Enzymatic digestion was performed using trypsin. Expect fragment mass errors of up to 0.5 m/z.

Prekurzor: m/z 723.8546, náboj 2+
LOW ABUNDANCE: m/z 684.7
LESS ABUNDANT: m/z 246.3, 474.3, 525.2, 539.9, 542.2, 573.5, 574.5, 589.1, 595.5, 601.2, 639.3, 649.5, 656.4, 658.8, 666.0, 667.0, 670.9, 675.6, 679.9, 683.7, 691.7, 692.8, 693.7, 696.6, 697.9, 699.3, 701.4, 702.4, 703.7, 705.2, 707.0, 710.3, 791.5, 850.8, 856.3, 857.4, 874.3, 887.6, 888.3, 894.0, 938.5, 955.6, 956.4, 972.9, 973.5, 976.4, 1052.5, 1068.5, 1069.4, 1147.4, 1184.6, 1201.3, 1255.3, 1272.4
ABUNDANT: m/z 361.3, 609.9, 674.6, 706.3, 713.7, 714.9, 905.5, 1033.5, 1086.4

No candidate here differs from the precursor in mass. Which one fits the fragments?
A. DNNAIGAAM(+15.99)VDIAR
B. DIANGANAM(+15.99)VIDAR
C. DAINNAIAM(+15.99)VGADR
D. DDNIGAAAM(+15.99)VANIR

The answer is B, DIANGANAM(+15.99)VIDAR.

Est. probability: 0.99
Marked peaks: y2+ 246.3; y3+ 361.3; y4+ 474.3; y5+ 573.5; y7+ 791.5; y8+ 905.5; y9+ 976.4; y10+ 1033.5; y11+ 1147.4; y12++ 609.9; b6+ 542.2; b7+ 656.4; b9+ 874.3; b10+ 973.5; b11+ 1086.4; b6-NH3+ 525.2; b7-NH3+ 639.3; b8-NH3+ 710.3; b9-H2O+ 856.3; b9-NH3+ 857.4; b10-NH3+ 956.4; b11-H2O+ 1068.5; b11-NH3+ 1069.4; b12-NH3+ 1184.6; a8+ 699.3; precursor-H2O++ 714.9